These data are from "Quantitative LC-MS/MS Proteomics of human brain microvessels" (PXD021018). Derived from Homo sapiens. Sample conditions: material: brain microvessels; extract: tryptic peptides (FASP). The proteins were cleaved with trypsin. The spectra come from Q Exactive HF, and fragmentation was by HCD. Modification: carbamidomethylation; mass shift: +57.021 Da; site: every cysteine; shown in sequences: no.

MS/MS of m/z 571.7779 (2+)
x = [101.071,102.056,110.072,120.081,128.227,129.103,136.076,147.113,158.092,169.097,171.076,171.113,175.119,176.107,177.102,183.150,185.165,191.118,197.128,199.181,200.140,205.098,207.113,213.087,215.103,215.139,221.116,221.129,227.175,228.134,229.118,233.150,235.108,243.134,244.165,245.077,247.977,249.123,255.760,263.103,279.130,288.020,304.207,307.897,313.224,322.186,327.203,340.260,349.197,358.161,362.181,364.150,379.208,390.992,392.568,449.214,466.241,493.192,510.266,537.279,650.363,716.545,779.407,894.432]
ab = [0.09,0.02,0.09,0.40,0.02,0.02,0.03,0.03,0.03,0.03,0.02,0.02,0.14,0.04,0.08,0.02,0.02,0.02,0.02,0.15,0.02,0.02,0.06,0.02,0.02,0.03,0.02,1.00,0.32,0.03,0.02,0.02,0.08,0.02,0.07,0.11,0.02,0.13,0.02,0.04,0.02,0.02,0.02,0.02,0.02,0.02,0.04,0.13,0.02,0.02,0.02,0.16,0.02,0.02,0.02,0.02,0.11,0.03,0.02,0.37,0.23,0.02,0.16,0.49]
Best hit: TFDEIASGFR
Estimated probability: 99%
Other candidates: none in contention
Mods: none | Formula: C51H75N13O17 | Calculated mass: 1141.5404 Da | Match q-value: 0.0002 | Protein match: Solute carrier family 2, facilitated glucose transporter member 1 (SLC2A1, P11166) | Protein's organism: Homo sapiens | Neutral mass: 1141.541 Da
Matched peaks:
175.12	y1
322.19	y2
379.21	y3
466.24	y4
537.28	y5
650.36	y6
779.41	y7
894.43	y8
249.12	b2
364.15	b3
493.19	b4
158.09	y1-NH3
362.18	y3-NH3
449.21	y4-NH3
221.13	a2
177.10	internal GF-CO
205.10	internal GF
215.14	internal EI-CO
235.11	internal FD-CO
243.13	internal EI
245.08	internal DE
263.10	internal FD
358.16	internal DEI
102.06	Imm-E
120.08	Imm-F